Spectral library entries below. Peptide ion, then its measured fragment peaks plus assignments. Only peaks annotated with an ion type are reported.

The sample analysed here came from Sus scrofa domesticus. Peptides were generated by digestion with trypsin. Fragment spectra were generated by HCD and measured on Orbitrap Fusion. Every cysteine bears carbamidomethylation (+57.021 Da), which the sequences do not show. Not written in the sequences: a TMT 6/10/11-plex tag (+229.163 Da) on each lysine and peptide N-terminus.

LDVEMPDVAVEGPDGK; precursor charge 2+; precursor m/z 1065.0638
-----
m/z 213.087 relInt 5 annotation int PD
m/z 230.170 relInt 100 annotation intact tag
m/z 312.154 relInt 4 annotation int PDV
m/z 315.259 relInt 10 annotation a1+
m/z 343.254 relInt 19 annotation b1+
m/z 376.276 relInt 40 annotation y1+
m/z 383.192 relInt 5 annotation int PDVA
m/z 415.287 relInt 10 annotation y2-H2O+
m/z 433.297 relInt 49 annotation y2+
m/z 458.281 relInt 52 annotation b2+
m/z 529.354 relInt 4 annotation a3+
m/z 557.349 relInt 13 annotation b3+
m/z 645.377 relInt 12 annotation y4+
m/z 658.396 relInt 5 annotation a4+
m/z 686.391 relInt 56 annotation b4+
m/z 702.398 relInt 36 annotation y5+
m/z 789.437 relInt 5 annotation a5+
m/z 813.425 relInt 4 annotation y6-H2O+
m/z 817.432 relInt 30 annotation b5+
m/z 831.439 relInt 13 annotation y6+
m/z 930.507 relInt 10 annotation y7+
m/z 1001.544 relInt 8 annotation y8+
m/z 1029.512 relInt 20 annotation b7+
m/z 1056.052 relInt 10 annotation p-H2O++
m/z 1100.606 relInt 9 annotation y9+
m/z 1128.574 relInt 7 annotation b8+
m/z 1199.616 relInt 6 annotation b9+
m/z 1298.685 relInt 3 annotation b10+
m/z 1312.691 relInt 10 annotation y11+
-----
Estimated confidence: confident, 99%

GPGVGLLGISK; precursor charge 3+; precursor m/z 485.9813
-----
m/z 143.118 relInt 11 annotation int GL-CO
m/z 171.113 relInt 2 annotation int GL
m/z 201.123 relInt 2 annotation int IS
m/z 230.170 relInt 23 annotation intact tag
m/z 258.144 relInt 2 annotation int GIS
m/z 287.191 relInt 6 annotation b1+
m/z 365.239 relInt 1 annotation y5-NH3++
m/z 376.275 relInt 26 annotation y1+
m/z 413.271 relInt 1 annotation a3+
m/z 441.266 relInt 19 annotation b3+
m/z 445.297 relInt 2 annotation y2-H2O+
m/z 463.307 relInt 75 annotation y2+
m/z 512.339 relInt 14 annotation a4+
m/z 540.334 relInt 18 annotation b4+
m/z 569.360 relInt 4 annotation a5+
m/z 576.391 relInt 11 annotation y3+
m/z 597.355 relInt 100 annotation b5+
m/z 615.401 relInt 2 annotation y4-H2O+
m/z 633.412 relInt 45 annotation y4+
m/z 682.444 relInt 29 annotation a6+
m/z 710.439 relInt 53 annotation b6+
m/z 746.496 relInt 5 annotation y5+
m/z 795.527 relInt 3 annotation a7+
m/z 823.523 relInt 7 annotation b7+
m/z 880.544 relInt 17 annotation b8+
-----
Estimated confidence: confident, 99%